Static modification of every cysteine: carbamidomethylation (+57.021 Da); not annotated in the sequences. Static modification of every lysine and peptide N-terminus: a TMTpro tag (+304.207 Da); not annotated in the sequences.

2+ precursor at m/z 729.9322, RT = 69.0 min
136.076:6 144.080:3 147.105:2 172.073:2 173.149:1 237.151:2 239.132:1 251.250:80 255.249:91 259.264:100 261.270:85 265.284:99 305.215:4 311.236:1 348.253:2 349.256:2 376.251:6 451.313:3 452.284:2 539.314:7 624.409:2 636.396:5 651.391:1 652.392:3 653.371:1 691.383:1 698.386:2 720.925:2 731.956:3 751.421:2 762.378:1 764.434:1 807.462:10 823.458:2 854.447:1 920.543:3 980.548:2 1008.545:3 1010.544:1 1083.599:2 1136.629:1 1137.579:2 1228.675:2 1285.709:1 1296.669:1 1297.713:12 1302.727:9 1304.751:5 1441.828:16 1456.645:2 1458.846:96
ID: AYLGNGQK (0.90)
Chemical formula: C53[13C]14H109N13[15N]4O18 | Precursor mass error: +0.7 ppm | Bond coverage: 5 of 7 | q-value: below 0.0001 | Protein: Glucose-6-phosphatase (G6pc3, G3HLJ2) | Protein's organism: Cricetulus griseus | Residues whose order the peaks leave open: G4-N5, G6-Q7
Fragment ions: 136.076 Imm-Y, 305.215 whole tag, 348.253 a1+, 376.251 b1+, 451.313 y1+, 539.314 b2+, 624.409 a3+, 636.396 y3+, 652.392 b3+, 720.925 parent-H2O++, 807.462 y5+, 823.458 b5+, 920.543 y6+, 980.548 a7+, 1008.545 b7+, 1083.599 y7+, 1458.846 parent+

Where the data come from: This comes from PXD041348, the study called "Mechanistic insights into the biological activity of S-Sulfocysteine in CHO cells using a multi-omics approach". The analysed material came from Cricetulus griseus. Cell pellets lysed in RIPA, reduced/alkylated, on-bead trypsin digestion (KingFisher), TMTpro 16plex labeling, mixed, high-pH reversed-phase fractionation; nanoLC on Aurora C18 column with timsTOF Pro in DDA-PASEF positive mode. Conditions of this sample: run type: fraction series; strain: CHO-K1 GS; material: cells; extract: tryptic peptides, high pH reversed-phase fraction; fraction: fraction 3. Enzyme used for proteolysis: trypsin. For these measurements the instrument was timsTOF Pro.